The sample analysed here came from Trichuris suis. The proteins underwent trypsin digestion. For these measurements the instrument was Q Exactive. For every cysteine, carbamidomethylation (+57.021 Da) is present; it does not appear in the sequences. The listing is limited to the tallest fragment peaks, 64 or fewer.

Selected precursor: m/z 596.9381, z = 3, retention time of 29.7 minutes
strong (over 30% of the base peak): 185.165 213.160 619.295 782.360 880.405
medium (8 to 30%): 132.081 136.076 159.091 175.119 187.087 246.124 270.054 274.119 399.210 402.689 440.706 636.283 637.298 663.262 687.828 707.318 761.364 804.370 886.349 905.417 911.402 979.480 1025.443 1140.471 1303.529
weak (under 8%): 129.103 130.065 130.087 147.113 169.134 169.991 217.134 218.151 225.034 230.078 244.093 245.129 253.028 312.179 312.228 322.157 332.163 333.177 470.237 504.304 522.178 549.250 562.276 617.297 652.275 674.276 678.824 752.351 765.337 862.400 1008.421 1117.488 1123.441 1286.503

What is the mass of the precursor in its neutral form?
1787.792 Da = 3 × (m/z − 1.00728).

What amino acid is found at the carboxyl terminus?
It is arginine (R).

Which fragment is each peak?
136.076: immonium Y, 159.091: immonium W, 175.119: y1, 185.165: a2, 213.160: b2, 230.078: int(DN), 244.093: int(NE), 246.124: int(SW-CO), 274.119: int(SW), 312.179: y2, 399.210: y3, 562.276: y4, 619.295: y5, 652.275: y10 2+, 765.337: y6-NH3, 782.360: y6, 911.402: y7, 1008.421: y8-NH3, 1025.443: y8, 1123.441: y9-NH3, 1140.471: y9, 1286.503: y10-NH3, 1303.529: y10

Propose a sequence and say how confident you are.
LVSWYDNEYGYSHR
Estimated probability: 99%
Other contenders: none found
Probably mixed in: VIVPFSSEDAK [z=2] - 147.113: y1, 218.151: y2, 312.228: b3, 333.177: y3, 549.250: y5, 636.283: y6, 880.405: y8, 979.480: y9